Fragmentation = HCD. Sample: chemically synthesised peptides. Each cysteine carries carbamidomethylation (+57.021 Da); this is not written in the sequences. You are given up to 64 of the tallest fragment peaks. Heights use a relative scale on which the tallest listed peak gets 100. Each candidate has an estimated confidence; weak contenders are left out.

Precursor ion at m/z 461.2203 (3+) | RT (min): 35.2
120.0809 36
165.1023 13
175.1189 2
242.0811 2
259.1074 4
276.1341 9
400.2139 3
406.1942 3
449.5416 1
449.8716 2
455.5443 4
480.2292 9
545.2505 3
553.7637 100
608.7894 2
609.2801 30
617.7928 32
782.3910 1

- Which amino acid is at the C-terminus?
  R, that is, arginine.

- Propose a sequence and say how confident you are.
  {"FQFCSRAYFR": "very strong"}

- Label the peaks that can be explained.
  120.0809 = imm(F), 175.1189 = y1, 259.1074 = b2-NH3, 276.1341 = b2, 400.2139 = y6++, 455.5443 = parent-NH3+++, 480.2292 = y7++, 545.2505 = y8-NH3++, 553.7637 = y8++, 608.7894 = y9-H2O++, 609.2801 = y9-NH3++, 617.7928 = y9++, 782.3910 = y6-NH3

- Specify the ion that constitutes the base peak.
  Assignment for m/z 553.7637: y8++, i.e. the last 8 residues (FCSRAYFR), charge 2+.

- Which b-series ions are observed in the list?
  b2.

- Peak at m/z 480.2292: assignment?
  The signal at m/z 480.2292 is annotated y7++: the last 7 residues (CSRAYFR), charge 2+.

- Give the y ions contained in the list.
  y1, y6, y7, y8 and y9.